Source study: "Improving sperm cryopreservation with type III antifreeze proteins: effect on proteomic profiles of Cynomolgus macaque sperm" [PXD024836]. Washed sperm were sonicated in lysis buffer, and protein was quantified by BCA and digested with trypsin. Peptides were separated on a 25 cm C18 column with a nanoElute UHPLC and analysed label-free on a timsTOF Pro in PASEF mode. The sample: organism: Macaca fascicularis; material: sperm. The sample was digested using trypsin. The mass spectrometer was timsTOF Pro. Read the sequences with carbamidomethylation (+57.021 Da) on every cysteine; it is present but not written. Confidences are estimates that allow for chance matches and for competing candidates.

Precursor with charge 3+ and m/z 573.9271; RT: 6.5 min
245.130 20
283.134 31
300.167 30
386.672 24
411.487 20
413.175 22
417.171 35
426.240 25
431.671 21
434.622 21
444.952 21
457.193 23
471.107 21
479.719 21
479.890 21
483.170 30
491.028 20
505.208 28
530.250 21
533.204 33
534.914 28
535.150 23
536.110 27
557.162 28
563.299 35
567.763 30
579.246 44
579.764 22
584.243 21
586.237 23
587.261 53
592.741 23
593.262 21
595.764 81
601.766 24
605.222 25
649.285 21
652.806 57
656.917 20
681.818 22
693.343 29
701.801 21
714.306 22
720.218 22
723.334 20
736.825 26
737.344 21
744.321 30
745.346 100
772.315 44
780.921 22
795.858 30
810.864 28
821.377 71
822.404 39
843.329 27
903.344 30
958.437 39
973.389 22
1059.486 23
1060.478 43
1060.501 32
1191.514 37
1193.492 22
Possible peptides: {"TEWIMTHEEHHAAK": "high, 99%"}
PTMs: none; Theoretical neutral mass: 1718.7835 Da; Share of listed intensity explained: 33%; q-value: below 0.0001; Measured neutral mass: 1718.759 Da; Order not fixed by the main ion series: T1-E2, H11-K14
Ion assignments:
426.240	y4
563.299	y5
821.377	y7
958.437	y8
479.719	y8 2+
1059.486	y9
530.250	y9 2+
595.764	y10 2+
745.346	y12 2+
417.171	b3
579.246	b9 2+
587.261	y10-NH3 2+
736.825	y12-NH3 2+
744.321	b6-H2O
533.204	int(HEEH)